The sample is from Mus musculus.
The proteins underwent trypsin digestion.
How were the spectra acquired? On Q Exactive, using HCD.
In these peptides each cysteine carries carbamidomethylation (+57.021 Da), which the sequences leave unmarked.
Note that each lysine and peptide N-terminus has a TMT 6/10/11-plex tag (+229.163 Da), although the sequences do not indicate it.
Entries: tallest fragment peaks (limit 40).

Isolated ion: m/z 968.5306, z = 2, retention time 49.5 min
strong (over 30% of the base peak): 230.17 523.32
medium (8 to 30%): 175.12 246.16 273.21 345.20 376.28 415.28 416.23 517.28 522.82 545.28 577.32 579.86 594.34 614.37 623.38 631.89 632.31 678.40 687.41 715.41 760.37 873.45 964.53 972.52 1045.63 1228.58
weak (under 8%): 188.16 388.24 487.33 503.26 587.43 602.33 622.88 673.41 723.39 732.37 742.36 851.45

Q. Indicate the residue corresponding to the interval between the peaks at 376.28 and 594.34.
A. Subtraction gives 218.06, which matches the residue mass of tryptophan (W) with dioxidation (218.07).

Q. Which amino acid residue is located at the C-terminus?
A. K = lysine.

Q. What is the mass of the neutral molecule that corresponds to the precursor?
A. From (m/z − 1.00728) × 2 we get 1935.047 Da.

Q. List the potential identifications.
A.
#1 DAESQLVLQEW(diox)K, 90%

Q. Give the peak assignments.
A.
ion	m/z
whole tag	230.17
b1	345.20
y1	376.28
a2	388.24
b2	416.23
a3	517.28
b3	545.28
y2-NH3	577.32
y2	594.34
b4	632.31
y3	723.39
a5	732.37
b5-H2O	742.36
b5	760.37
y4	851.45
b6	873.45
y5	964.53
b7	972.52

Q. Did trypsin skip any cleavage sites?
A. None were missed.

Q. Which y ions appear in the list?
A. y1, y2, y3, y4 and y5.

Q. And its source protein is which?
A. 5'-nucleotidase domain-containing protein 3 (Nt5dc3, Q3UHB1), residues 445 to 456; the same sequence is also encoded elsewhere (other genes: 1).

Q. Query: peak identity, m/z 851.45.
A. The peak at m/z 851.45 belongs to y4, i.e. the last 4 residues (QEWK), charge 1+.